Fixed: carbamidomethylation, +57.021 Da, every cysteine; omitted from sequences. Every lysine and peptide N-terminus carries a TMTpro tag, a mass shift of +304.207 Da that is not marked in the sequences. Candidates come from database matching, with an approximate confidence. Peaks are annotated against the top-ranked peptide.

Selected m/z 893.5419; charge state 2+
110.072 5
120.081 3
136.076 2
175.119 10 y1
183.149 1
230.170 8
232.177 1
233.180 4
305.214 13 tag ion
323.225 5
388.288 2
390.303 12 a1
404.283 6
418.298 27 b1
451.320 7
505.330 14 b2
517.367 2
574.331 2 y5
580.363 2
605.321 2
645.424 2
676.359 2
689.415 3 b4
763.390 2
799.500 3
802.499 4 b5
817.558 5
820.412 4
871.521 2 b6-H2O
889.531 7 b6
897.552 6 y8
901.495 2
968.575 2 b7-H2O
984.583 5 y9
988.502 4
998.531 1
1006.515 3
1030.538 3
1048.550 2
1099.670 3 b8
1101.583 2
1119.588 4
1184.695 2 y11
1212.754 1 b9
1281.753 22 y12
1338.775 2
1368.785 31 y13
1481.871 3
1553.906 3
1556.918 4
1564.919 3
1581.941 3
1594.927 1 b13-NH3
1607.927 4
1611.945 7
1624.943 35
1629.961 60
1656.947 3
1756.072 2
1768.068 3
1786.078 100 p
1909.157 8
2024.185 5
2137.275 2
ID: ISPSLSPLISNVVR
Confidence in the match: 0.99
Mods: only the fixed ones; Theoretical neutral mass: 1785.0685 Da; Mass error: +0.4 ppm; Cleavages seen: 9 of 13; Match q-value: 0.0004; Protein: BRISC and BRCA1-A complex member 2 (BABAM2, A0A9F5III0); Residues: 10-23; Species: Python bivittatus; Neutral mass: 1785.069 Da

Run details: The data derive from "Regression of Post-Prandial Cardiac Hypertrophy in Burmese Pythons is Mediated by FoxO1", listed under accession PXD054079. Sample species: Python bivittatus. Sample conditions: material: heart ventricle tissue; mixed: pooled feeding timepoints (TMT multiplex). Proteins were subjected to digestion with trypsin. Instrument for these spectra: Q Exactive HF-X. Charge deconvolution was applied to those fragments whose charge was readable.